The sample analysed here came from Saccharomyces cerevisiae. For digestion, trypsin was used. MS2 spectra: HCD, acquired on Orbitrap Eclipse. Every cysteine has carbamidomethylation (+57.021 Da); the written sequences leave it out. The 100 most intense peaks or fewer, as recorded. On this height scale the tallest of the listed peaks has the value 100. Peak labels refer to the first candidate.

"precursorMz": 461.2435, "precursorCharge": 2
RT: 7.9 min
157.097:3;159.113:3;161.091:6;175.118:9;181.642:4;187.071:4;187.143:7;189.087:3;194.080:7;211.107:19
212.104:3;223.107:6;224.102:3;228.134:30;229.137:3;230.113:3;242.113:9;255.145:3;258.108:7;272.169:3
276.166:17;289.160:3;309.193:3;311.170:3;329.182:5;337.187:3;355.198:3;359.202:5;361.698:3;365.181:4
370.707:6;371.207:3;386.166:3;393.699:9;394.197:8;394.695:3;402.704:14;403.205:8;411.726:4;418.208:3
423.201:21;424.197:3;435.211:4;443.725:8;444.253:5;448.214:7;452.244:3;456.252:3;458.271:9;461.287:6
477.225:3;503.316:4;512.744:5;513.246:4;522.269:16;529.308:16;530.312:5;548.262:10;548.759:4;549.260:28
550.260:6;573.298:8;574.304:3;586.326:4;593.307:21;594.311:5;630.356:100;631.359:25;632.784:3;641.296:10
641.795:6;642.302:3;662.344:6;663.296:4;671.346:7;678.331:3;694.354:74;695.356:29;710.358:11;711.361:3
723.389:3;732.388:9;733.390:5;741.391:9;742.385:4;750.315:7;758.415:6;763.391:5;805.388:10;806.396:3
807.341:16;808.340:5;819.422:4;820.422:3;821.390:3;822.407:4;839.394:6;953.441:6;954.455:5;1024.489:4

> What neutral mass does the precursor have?
From (m/z − 1.00728) × 2 we get 920.472 Da.

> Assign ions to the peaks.
175.12 y1 +R, 423.20 y3 +TM(+15.99), 522.27 y4 +V, 593.31 y5 +A, 694.35 y6 +T, 822.41 y7 +Q, 228.13 b2 +VQ, 329.18 b3 +T, 359.20 y3-CH4SO, 458.27 y4-CH4SO, 529.31 y5-CH4SO, 630.36 y6-CH4SO, 758.42 y7-CH4SO, 805.39 y7-NH3, 402.70 y7-H2O 2+, 211.11 b2-NH3, 311.17 b3-H2O, 229.14 b2 isotope, 403.21 y7-H2O 2+ isotope, 530.31 y5-CH4SO isotope, 594.31 y5 isotope, 631.36 y6-CH4SO isotope, 695.36 y6 isotope, 806.40 y7-NH3 isotope

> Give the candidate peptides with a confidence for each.
VQTAVTM(+15.99)R, 99%
Probable second peptide in the scan: GTTITGDTR [z=2] - 276.17 y2, 448.21 y4, 549.26 y5, 662.34 y6, 763.39 y7